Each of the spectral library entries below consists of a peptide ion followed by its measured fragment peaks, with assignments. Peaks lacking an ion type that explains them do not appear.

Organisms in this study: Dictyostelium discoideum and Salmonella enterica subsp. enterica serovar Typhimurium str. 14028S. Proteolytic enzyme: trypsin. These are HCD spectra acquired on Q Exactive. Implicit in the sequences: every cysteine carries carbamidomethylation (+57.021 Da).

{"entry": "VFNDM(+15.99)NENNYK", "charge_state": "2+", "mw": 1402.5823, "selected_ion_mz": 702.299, "peaks": [[120.081, 10000, "immonium F"], [129.102, 3457, "y1-H2O"], [130.086, 1640, "y1-NH3"], [136.075, 1688, "immonium Y"], [147.113, 2761, "y1"], [219.148, 9186, "a2"], [247.143, 2822, "b2"], [262.118, 1622, "internal-FN"], [310.175, 992, "y2"], [464.694, 664, "y7++"], [538.260, 1913, "y4"], [667.300, 1654, "y5"], [781.342, 2093, "y6"], [928.374, 991, "y7"], [1043.399, 1942, "y8"], [1093.444, 2688, "y9-CH4SO"], [1140.423, 636, "y9-NH3"], [1157.448, 3108, "y9"]]}
Confidence in the match: 99%